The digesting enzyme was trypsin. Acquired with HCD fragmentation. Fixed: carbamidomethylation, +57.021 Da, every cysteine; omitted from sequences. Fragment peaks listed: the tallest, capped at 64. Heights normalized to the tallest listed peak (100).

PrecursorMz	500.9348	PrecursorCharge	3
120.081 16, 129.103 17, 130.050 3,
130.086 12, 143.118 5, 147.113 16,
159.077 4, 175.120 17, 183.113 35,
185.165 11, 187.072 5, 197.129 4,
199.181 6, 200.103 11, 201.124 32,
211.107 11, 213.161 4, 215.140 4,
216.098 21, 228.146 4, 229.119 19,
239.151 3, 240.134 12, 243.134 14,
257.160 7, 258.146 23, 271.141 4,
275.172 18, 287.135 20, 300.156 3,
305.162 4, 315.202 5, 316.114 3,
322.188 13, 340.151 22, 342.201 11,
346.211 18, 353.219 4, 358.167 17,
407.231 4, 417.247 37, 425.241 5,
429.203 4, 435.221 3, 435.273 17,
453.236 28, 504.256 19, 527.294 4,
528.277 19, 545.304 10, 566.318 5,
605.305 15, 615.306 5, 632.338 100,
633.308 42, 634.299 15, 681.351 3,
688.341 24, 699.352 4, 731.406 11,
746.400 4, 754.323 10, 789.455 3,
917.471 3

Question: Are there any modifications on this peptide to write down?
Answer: Yes. Mods: deamidation on Q1.

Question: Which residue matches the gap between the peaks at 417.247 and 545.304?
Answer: Gap: 128.057 | Match: glutamine (Q) | Residue mass: 128.059

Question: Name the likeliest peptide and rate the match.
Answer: Q(deam)VELLDAVSQAAQK
Conf.: 0.99
Also possible: none found

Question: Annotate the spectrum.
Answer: 632.338 y6, 417.247 y4, 201.124 a2, 453.236 b4-H2O, 258.146 y2-NH3, 340.151 b3-H2O, 216.098 SQ internal, 287.135 SQA internal, 229.119 b2, 528.277 y5-NH3, 275.172 y2, 346.211 y3, 129.103 y1-H2O, 147.113 y1, 243.134 EL internal, 130.086 y1-NH3, 731.406 y7, 200.103 QA internal, 211.107 b2-H2O, 342.201 VEL internal, 545.304 y5, 257.160 y2-H2O, 566.318 b5-H2O, 615.306 y6-NH3, 187.072 DA internal, 271.141 QAA internal, 159.077 DA-CO internal, 699.352 b6, 215.140 EL-CO internal, 917.471 y9, 681.351 b6-H2O, 300.156 LDA internal